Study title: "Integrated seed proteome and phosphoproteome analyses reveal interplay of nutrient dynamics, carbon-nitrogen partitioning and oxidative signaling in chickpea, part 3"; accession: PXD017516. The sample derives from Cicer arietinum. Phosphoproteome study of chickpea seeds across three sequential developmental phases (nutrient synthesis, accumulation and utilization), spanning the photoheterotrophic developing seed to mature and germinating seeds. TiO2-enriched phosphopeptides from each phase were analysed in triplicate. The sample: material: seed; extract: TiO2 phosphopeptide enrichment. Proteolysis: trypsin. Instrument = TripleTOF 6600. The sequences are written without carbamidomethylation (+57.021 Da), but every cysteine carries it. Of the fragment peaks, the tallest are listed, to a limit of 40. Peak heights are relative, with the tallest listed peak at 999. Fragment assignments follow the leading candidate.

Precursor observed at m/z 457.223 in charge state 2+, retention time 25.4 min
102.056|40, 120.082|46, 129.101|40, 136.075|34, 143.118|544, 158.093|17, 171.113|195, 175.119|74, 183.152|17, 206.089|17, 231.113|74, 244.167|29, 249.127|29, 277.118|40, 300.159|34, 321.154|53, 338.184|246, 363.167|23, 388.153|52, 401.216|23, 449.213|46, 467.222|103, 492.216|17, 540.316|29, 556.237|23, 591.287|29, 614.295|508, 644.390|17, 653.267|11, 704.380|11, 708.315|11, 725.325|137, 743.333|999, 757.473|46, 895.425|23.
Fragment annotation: [(175.12, "y1 +R"), (338.18, "y2 +Y"), (467.22, "y3 +E"), (614.30, "y4 +F"), (743.33, "y5 +E"), (171.11, "b2 +GI"), (300.16, "b3 +E"), (158.09, "y1-NH3"), (321.15, "y2-NH3"), (449.21, "y3-H2O"), (725.33, "y5-H2O"), (363.17, "y5-H2O²⁺"), (143.12, "a2"), (277.12, "EF internal"), (102.06, "immonium E"), (120.08, "immonium F"), (136.08, "immonium Y")]
Candidate: GIEFEYR (0.99)
PTMs: none | Elemental formula: C42H60N10O13 | Calculated mass: 912.4341 Da | Cleavages seen: 5 of 6 | Species: Cicer arietinum | Neutral mass: 912.431 Da